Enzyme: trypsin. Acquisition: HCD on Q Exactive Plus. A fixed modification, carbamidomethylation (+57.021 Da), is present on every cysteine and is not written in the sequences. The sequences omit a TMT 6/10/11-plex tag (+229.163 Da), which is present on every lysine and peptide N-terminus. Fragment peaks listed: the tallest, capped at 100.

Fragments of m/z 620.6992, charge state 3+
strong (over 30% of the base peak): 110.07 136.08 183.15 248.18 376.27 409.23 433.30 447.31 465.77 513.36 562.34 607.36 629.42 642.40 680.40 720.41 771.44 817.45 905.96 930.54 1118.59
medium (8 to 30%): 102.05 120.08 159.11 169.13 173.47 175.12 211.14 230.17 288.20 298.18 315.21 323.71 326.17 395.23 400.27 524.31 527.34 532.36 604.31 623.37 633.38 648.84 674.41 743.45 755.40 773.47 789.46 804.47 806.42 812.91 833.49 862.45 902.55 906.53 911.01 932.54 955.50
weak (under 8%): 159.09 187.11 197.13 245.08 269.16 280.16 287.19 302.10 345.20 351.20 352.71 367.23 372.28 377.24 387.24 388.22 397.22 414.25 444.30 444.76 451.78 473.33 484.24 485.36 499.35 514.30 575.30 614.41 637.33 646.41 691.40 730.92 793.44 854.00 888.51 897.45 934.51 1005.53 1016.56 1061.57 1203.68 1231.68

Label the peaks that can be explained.
680.40 [b4], 930.54 [b6], 447.31 [y2], 720.41 [y5], 817.45 [b5], 110.07 [H immonium], 409.23 [b5++], 562.34 [y3], 376.27 [y1], 465.77 [b6++], 230.17 [intact tag], 789.46 [a5], 633.38 [y4], 120.08 [F immonium], 833.49 [y6], 623.37 [b3], 524.31 [b2], 902.55 [a6], 298.18 [internal PIS], 377.24 [b1], 280.16 [internal PIS-H2O], 514.30 [b7++], 484.24 [internal PISAN[Deamidated]]

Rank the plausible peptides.
#1 FFVGHLPISAN[Deamidated]AK, 0.99